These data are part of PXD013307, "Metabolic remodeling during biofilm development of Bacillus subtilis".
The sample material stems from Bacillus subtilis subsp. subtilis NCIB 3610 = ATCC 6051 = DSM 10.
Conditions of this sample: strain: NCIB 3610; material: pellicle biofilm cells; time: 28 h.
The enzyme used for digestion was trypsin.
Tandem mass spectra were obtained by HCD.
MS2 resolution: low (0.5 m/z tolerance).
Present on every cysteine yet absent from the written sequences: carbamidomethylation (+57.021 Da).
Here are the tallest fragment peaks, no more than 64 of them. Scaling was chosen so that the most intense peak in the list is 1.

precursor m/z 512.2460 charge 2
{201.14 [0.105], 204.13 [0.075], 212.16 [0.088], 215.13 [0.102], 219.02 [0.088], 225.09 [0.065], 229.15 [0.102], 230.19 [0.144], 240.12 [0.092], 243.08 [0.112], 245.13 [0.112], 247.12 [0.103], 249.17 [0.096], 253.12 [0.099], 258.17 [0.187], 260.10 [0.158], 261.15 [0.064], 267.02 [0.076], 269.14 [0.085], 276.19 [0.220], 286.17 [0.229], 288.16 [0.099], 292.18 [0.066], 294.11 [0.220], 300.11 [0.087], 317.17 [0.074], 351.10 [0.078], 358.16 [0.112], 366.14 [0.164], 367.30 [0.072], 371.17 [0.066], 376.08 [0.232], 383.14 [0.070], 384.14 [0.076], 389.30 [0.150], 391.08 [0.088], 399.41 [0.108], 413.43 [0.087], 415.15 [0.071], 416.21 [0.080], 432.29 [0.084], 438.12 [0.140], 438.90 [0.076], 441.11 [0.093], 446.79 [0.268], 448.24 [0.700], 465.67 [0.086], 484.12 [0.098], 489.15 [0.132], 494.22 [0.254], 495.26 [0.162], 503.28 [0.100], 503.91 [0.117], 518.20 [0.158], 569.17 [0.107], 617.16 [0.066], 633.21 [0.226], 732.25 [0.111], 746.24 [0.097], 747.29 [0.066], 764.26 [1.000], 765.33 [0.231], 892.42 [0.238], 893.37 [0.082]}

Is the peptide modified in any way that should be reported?
Nope.

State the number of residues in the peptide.
Number of residues: 8.

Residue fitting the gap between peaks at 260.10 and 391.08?
A gap of 130.98 fits methionine (M), residue mass 131.04.

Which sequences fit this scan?
MKMDELEK (prob. 0.99)

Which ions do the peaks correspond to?
276.19 y2 | 389.30 y3 | 518.20 y4 | 633.21 y5 | 317.17 y5++ | 764.26 y6 | 892.42 y7 | 446.79 y7++ | 260.10 b2 | 391.08 b3 | 371.17 y3-H2O | 243.08 b2-NH3 | 489.15 b4-NH3 | 617.16 b5-H2O | 503.28 parent-H2O++ | 765.33 y6 13C | 893.37 y7 13C

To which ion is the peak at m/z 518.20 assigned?
The peak at m/z 518.20 is y4: the last 4 residues (ELEK), charge 1+.

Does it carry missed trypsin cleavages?
Total missed: 1 (after K2).

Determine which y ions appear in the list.
y2, y3, y4, y5, y6 and y7.

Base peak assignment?
m/z 764.26, ion y6, the last 6 residues (MDELEK), charge 1+.